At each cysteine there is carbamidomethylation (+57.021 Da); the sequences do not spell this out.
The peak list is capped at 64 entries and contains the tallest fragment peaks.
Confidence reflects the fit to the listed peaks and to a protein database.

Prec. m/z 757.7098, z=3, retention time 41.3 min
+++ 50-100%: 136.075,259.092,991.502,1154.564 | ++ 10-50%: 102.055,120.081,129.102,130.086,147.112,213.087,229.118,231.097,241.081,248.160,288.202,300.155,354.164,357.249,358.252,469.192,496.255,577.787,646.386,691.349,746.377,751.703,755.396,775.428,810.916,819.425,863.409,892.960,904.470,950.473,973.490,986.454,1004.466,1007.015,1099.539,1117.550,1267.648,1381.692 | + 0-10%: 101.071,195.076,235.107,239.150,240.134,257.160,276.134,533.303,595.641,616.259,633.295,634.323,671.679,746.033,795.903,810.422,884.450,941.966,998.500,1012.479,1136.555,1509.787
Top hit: EELDFQKNIYSEELRETK [0.99]
Calculated mass: 2270.1067 Da; Cleavages seen: 15 of 17; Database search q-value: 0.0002; Species: Homo sapiens; Residues the ladder does not order: R15-E16
Fragment annotation:
ion	m/z
y1	147.112
y2	248.160
y4	533.303
y5	646.386
y6	775.428
y7	904.470
y8	991.502
y8^2	496.255
y9	1154.564
y9^2	577.787
y10	1267.648
y10^2	634.323
y11	1381.692
y11^2	691.349
y12	1509.787
y12^2	755.396
y13^2	819.425
y14^2	892.960
y15^2	950.473
y16^2	1007.015
y16^3	671.679
b2	259.092
b8	1004.466
b9	1117.550
b16^2	1012.479
y1-H2O	129.102
y1-NH3	130.086
y8-H2O	973.490
y9-H2O	1136.555
y13-H2O^2	810.422
y13-NH3^2	810.916
y14-NH3^2	884.450
y15-NH3^2	941.966
y16-NH3^2	998.500
b2-H2O	241.081
b3-H2O	354.164
b4-H2O	469.192
b5-H2O	616.259
b8-H2O	986.454
b9-H2O	1099.539
a1	102.055
a2	231.097
prec-H2O^3	751.703
int(LD)	229.118
int(QK)	257.160
int(FQ)	276.134
imm Q	101.071
imm F	120.081
imm Y	136.075

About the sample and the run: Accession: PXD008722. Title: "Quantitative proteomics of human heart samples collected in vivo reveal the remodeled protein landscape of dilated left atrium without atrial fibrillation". The biological source of the sample is Homo sapiens. Sample details: material: right atrium biopsy; clinical group: mitral valve regurgitation; fraction: 12. The enzyme used for digestion was trypsin. Fragmentation was carried out by HCD, with Q Exactive as the instrument.